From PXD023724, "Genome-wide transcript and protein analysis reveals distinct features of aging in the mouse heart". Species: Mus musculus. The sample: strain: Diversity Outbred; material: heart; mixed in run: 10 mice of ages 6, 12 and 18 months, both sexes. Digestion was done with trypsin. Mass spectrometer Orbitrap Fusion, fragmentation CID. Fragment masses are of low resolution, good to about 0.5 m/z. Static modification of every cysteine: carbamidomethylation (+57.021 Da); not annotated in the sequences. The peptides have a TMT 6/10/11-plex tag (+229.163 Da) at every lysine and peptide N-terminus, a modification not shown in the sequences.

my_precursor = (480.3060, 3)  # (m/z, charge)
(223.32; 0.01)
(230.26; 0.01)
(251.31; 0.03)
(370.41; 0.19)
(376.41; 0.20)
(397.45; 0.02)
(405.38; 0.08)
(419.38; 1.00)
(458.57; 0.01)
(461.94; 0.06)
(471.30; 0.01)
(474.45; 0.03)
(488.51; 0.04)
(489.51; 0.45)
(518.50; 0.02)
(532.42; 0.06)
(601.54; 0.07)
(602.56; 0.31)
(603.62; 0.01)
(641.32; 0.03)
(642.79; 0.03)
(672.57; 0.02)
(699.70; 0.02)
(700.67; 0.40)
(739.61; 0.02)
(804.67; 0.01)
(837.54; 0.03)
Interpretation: EELVHLIK
Match confidence: high
Alternative assignments: none close
Modifications: only the fixed ones
Calculated monoisotopic mass: 1437.8961 Da
Error: +0.1 ppm
Matched intensity: 86%
Bond coverage: 6 of 7
Source protein: Coiled-coil domain-containing protein 141 (Ccdc141, E9Q8Q6)
Protein's organism: Mus musculus
Peaks accounted for: 370.41 [y4²⁺] | 376.41 [y1] | 419.38 [b5²⁺] | 474.45 [p-H2O³⁺] | 488.51 [b2] | 489.51 [y2] | 601.54 [b3] | 602.56 [y3] | 603.62 [y3 isotope] | 700.67 [b4] | 739.61 [y4] | 837.54 [b5]